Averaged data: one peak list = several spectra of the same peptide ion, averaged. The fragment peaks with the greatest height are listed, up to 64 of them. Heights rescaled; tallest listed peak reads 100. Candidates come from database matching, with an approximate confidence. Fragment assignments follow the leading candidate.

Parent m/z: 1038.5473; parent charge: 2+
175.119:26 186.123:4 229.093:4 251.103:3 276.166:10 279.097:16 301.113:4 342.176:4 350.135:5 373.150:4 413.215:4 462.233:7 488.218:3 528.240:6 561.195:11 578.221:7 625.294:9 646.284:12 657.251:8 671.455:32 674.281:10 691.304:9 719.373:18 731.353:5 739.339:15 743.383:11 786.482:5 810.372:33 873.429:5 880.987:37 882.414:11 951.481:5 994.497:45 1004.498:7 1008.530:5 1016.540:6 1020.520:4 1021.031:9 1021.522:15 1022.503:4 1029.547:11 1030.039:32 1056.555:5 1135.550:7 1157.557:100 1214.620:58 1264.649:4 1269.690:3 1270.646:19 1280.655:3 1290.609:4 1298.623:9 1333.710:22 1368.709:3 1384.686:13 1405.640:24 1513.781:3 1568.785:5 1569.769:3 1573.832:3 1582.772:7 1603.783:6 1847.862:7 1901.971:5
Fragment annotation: y6 at 671.46 | y7 +D at 786.48 | y12 at 1333.71 | y16²⁺ at 880.99 | b3 +WEG at 373.15 | b6 +ITR at 743.38 | b11 at 1290.61 | b12 +D at 1405.64 | b14 +VV at 1603.78 | y14-NH3 at 1573.83 | precursor-H2O²⁺ at 1029.55 | precursor-NH3²⁺ at 1030.04
Ranking:
1) WEGITRPYSAEDVVKLRG: strong, 90%
Modifications: none
Chemical formula: C93H146N26O28
Explained intensity: 24%
Bonds covered: 6 of 17
Species: Escherichia coli
Residues the ladder does not order: W1-E2, I4-R6, P7-E11, K15-G18

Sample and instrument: The sample was taken from Escherichia coli. The technique used to fragment the peptides was HCD.